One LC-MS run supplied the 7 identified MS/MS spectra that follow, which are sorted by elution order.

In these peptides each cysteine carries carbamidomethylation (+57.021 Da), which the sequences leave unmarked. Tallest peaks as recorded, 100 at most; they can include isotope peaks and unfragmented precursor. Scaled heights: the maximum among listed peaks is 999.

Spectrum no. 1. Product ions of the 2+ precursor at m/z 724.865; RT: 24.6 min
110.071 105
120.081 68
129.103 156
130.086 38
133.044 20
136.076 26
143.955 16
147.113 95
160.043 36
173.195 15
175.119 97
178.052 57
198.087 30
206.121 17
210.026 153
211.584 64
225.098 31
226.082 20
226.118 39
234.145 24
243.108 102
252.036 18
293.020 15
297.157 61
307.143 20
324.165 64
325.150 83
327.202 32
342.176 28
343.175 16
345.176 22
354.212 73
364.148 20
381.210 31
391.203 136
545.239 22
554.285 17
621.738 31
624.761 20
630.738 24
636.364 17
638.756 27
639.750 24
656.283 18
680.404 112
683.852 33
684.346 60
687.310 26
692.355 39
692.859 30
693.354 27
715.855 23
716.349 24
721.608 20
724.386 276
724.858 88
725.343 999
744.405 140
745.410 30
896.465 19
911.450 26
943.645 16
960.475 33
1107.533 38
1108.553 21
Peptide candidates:
* QNVFTDPQKPM[+15.9949]K - very strong
Calculated mass: 1447.7130 Da
Intensity explained: 37%
Stretches of unproven order: Q1-N2, T5-D6, P7-K9, P10-M11
Peaks accounted for:
y1+ 147.113
y3+ 391.203
y6+ 744.405
y8+ 960.475
y9+ 1107.533
y9++ 554.285
b2+ 243.108
b3+ 342.176
y1-H2O+ 129.103
y1-NH3+ 130.086
y3-CH4SO+ 327.202
y6-CH4SO+ 680.404
b2-H2O+ 225.098
b2-NH3+ 226.082
b3-H2O+ 324.165
b3-NH3+ 325.150
b6-H2O+ 687.310
parent-CH4SO++ 692.859
parent-H2O++ 715.855
parent-NH3++ 716.349
parent++ 724.858
internal PQK 354.212
internal FTD 364.148
immonium F 120.081
y6+ isotope 745.410

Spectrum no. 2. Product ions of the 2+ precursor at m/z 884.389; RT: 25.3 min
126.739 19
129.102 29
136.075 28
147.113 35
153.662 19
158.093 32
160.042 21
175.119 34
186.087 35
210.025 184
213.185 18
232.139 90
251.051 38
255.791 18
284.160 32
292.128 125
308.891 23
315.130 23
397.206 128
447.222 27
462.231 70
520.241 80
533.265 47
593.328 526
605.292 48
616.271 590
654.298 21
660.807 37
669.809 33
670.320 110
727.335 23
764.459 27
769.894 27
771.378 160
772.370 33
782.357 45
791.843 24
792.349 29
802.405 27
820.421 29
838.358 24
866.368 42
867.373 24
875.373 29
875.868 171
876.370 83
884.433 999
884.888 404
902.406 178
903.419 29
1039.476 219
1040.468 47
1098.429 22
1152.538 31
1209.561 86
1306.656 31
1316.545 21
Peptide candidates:
* NAEDEGLHMTHATEGR - very strong
Calculated mass: 1766.7642 Da
Intensity explained: 32%
Stretches of unproven order: N1-A2, T13-E14
Peaks accounted for:
y1+ 175.119
y2+ 232.139
y4+ 462.231
y5+ 533.265
y6+ 670.320
y7+ 771.378
y8+ 902.406
y9+ 1039.476
y9++ 520.241
y10+ 1152.538
y11+ 1209.561
y11++ 605.292
y12++ 669.809
y13++ 727.335
y14++ 791.843
b2+ 186.087
b3+ 315.130
b8+ 866.368
y12-H2O++ 660.807
a2+ 158.093
parent-H2O++ 875.373
parent-NH3++ 875.868
y14++ isotope 792.349
b8+ isotope 867.373
parent-NH3++ isotope 876.370

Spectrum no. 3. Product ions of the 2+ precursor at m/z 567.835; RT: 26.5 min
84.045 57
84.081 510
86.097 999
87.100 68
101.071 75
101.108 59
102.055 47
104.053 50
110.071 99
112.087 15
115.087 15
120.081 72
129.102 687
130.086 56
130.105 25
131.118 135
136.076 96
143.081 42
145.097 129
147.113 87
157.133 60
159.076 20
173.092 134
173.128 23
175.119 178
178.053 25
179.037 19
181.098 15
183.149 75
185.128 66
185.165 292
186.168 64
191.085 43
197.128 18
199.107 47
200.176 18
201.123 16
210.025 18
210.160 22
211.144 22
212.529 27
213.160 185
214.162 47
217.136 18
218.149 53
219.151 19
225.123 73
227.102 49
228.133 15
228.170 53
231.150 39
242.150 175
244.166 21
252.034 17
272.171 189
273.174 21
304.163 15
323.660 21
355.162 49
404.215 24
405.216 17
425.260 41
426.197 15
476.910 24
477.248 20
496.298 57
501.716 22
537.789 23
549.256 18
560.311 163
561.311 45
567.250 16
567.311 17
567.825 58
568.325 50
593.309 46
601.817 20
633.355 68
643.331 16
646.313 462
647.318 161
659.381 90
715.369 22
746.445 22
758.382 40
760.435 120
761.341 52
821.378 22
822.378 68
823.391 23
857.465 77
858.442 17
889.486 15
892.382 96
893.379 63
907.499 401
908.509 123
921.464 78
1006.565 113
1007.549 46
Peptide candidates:
* KVFTVGQTVR - very strong
Calculated mass: 1133.6557 Da
Intensity explained: 25%
Stretches of unproven order: F3-T4, G6-Q7, T8-V9
Peaks accounted for:
y1+ 175.119
y5+ 560.311
y6+ 659.381
y8+ 907.499
y9+ 1006.565
b2+ 228.170
b7+ 760.435
y8-H2O+ 889.486
b2-H2O+ 210.160
b2-NH3+ 211.144
a1+ 101.108
a2+ 200.176
immonium Q-NH3 84.045
immonium K-NH3 84.081
immonium Q 101.071
immonium R-NH3 112.087
immonium F 120.081
y5+ isotope 561.311
y8+ isotope 908.509

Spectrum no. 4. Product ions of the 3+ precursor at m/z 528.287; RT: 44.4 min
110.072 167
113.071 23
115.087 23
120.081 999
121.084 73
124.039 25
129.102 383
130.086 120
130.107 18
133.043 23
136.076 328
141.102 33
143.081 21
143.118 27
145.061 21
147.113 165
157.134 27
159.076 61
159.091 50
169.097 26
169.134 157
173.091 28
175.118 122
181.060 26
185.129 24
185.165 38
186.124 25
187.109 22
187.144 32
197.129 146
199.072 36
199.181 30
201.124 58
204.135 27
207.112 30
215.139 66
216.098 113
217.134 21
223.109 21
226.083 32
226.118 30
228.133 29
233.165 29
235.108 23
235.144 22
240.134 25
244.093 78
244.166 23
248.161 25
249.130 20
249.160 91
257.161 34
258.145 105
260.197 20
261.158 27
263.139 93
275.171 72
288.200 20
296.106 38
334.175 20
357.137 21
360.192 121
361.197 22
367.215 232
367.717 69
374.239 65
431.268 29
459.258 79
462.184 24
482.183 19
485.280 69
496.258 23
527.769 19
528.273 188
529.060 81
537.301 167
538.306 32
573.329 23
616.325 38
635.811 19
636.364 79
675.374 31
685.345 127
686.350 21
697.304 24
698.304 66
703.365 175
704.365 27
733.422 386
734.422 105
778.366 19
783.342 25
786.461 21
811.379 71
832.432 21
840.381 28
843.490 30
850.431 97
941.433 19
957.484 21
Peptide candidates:
* KLSGTESFPVYVQK - very strong
Calculated mass: 1581.8403 Da
Intensity explained: 66%
Stretches of unproven order: K1-E6
Peaks accounted for:
y1+ 147.113
y2+ 275.171
y3+ 374.239
y4+ 537.301
y5+ 636.364
y6+ 733.422
y6++ 367.215
b6+ 616.325
b7+ 703.365
b8+ 850.431
y1-H2O+ 129.102
y1-NH3+ 130.086
y2-H2O+ 257.161
y2-NH3+ 258.145
b5-H2O++ 235.144
b7-H2O+ 685.345
internal SG 145.061
internal GT 159.076
internal PV-CO 169.134
internal PV 197.129
internal LS 201.124
internal SF-CO 207.112
internal VQ 228.133
internal SF 235.108
internal VY 263.139
internal PVY 360.192
internal PVYV 459.258
immonium F 120.081
immonium Y 136.076
immonium F isotope 121.084
y1-H2O+ isotope 130.107
internal PVY isotope 361.197
y6++ isotope 367.717
y4+ isotope 538.306
b7-H2O+ isotope 686.350
b7+ isotope 704.365
y6+ isotope 734.422

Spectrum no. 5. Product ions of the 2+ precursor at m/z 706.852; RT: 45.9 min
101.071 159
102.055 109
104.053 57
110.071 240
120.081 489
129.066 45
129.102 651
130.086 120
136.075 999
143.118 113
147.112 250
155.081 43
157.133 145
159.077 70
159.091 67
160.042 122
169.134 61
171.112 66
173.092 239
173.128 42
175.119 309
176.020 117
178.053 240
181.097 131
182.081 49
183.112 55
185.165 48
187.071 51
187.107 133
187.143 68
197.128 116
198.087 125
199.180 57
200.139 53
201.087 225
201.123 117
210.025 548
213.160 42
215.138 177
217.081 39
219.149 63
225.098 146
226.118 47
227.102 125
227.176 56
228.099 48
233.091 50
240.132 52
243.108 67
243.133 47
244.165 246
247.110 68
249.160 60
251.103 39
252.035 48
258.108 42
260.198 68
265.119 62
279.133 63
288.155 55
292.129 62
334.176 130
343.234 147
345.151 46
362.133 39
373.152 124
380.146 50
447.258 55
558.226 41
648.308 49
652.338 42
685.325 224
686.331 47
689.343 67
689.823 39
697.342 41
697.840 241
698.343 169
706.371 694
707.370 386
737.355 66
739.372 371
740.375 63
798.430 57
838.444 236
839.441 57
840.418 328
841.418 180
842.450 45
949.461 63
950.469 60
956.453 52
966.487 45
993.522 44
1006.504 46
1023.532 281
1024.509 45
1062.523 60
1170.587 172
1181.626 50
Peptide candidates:
* QNFGQVSNSYIR - very strong
Calculated mass: 1411.6844 Da
Intensity explained: 28%
Stretches of unproven order: Q1-N2, F3-Q5, N8-I11
Peaks accounted for:
y1+ 175.119
y5+ 652.338
y6+ 739.372
y7+ 838.444
y10+ 1170.587
b2+ 243.108
b2-H2O+ 225.098
b3-NH3+ 373.152
b5-NH3+ 558.226
a1+ 101.071
parent-H2O++ 697.840
immonium F 120.081
immonium Y 136.075
parent-H2O++ isotope 698.343
y6+ isotope 740.375
y7+ isotope 839.441

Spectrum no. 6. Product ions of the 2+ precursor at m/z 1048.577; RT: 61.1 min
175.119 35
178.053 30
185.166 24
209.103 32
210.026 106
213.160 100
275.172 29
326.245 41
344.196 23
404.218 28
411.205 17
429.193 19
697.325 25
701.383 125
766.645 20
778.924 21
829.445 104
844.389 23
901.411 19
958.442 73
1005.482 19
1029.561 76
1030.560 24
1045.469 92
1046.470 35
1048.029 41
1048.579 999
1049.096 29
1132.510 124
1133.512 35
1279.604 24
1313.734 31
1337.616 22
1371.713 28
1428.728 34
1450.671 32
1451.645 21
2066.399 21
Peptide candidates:
* VLLVDKDGNITVGAPTVEGAK - strong
Calculated mass: 2095.1525 Da
Intensity explained: 23%
Stretches of unproven order: V1-L2, V4-D5, D7-I10, T11-V12, G13-A14, P15-V17, G19-K21
Peaks accounted for:
y3+ 275.172
y4+ 404.218
y7+ 701.383
y9+ 829.445
y11+ 1029.561
y15+ 1428.728
y16++ 778.924
b2+ 213.160
b3+ 326.245
a2+ 185.166
y11+ isotope 1030.560

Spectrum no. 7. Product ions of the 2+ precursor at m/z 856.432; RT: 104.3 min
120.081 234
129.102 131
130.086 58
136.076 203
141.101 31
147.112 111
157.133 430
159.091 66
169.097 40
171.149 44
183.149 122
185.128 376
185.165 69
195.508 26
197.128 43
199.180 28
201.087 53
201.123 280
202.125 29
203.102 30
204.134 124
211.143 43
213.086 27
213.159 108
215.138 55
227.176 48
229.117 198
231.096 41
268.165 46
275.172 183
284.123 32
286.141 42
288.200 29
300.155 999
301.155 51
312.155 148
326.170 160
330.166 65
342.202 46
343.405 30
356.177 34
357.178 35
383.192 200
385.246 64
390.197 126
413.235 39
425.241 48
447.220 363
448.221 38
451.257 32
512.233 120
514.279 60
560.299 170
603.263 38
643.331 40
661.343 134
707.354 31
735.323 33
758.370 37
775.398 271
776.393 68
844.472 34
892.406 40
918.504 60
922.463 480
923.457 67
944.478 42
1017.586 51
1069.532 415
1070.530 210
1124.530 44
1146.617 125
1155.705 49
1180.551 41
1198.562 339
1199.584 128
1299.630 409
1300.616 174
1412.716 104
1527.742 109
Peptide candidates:
* ALDLTEFFNTLGDAGK - very strong
Calculated mass: 1710.8465 Da
Intensity explained: 73%
Stretches of unproven order: A1-L2
Peaks accounted for:
y1+ 147.112
y2+ 204.134
y3+ 275.172
y4+ 390.197
y5+ 447.220
y6+ 560.299
y7+ 661.343
y8+ 775.398
y9+ 922.463
y10+ 1069.532
y11+ 1198.562
y12+ 1299.630
y13+ 1412.716
y14+ 1527.742
b2+ 185.128
b3+ 300.155
b4+ 413.235
b5+ 514.279
b6+ 643.331
y1-H2O+ 129.102
y1-NH3+ 130.086
y8-NH3+ 758.370
y11-H2O+ 1180.551
a2+ 157.133
a4+ 385.246
internal LT-H2O 197.128
internal LD-CO 201.123
internal TE-CO 203.102
internal TE-H2O 213.086
internal LT 215.138
internal LD 229.117
internal TE 231.096
internal LGD 286.141
internal DLT-H2O 312.155
internal DLT 330.166
internal LDL 342.202
internal LGDA 357.178
immonium F 120.081
internal LD-CO isotope 202.125
b3+ isotope 301.155
y5+ isotope 448.221
y10+ isotope 1070.530

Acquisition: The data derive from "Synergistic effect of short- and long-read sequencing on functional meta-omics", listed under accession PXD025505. Proteins co-extracted from frozen feces (Qiagen AllPrep, APP buffer precipitation); 1 µg run into one SDS gel band, in-gel reduction, alkylation and trypsin digestion; nanoLC-MS/MS with a 120 min gradient on a Q Exactive HF, data-dependent top-10. Sample details: organism: human gut metagenome; material: feces; clinical group: healthy; extract: protein fraction from sequential DNA/RNA/protein extraction, in-gel tryptic digest. The peptides come from proteins digested with trypsin. These spectra were measured on Q Exactive HF.